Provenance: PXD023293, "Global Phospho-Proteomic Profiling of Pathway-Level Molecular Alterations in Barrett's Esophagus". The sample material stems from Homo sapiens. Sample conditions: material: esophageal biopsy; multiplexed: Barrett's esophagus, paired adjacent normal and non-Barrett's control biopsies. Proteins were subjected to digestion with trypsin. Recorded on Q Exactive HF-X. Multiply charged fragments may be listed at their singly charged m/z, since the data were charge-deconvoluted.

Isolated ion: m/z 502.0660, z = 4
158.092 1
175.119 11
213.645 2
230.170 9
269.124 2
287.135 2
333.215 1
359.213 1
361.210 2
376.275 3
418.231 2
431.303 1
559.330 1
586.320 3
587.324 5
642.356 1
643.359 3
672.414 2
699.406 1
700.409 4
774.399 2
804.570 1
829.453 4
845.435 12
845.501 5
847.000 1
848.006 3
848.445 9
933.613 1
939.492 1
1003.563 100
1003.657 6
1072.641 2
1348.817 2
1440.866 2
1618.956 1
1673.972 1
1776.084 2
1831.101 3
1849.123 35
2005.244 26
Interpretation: (tmt)-EK(tmt)NLEEAK(tmt)K(tmt) (good)
Modifications: a TMT 6/10/11-plex tag on the N-terminus, a TMT 6/10/11-plex tag on K2, a TMT 6/10/11-plex tag on K8 and a TMT 6/10/11-plex tag on K9 | Theoretical neutral mass: 2004.2391 Da | Error: -2.1 ppm | Intensity explained: 15% | Bond coverage: 4 of 8 | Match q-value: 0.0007 | Precursor neutral mass: 2004.235 Da
Fragment matches: 230.17 [tag ion], 359.21 [b1], 376.28 [y1], 804.57 [y3], 933.61 [y4], 1072.64 [b5], 2005.24 [precursor]